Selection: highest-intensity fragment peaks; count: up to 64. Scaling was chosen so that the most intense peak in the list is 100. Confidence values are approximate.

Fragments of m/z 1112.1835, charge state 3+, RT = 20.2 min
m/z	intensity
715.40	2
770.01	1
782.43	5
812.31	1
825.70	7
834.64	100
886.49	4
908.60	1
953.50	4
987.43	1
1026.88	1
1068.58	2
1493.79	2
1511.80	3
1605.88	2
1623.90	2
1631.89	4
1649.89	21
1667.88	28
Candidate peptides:
  HSTLLC[Carbamidomethyl]HQQIHSKPNTHKC[Carbamidomethyl]SEC[Carbamidomethyl]GQSFGR - 0.60
  another sequence or form - 0.40
Neutral mass: 3333.529 Da
Labelled peaks: b14(2+) or y14(2+) 834.64; b14-H2O 1649.89; b14 1667.88

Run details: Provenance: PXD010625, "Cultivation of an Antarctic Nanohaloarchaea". Digestion enzyme: trypsin. The instrument was Orbitrap Fusion Lumos. Expect fragment mass errors of up to 0.5 m/z.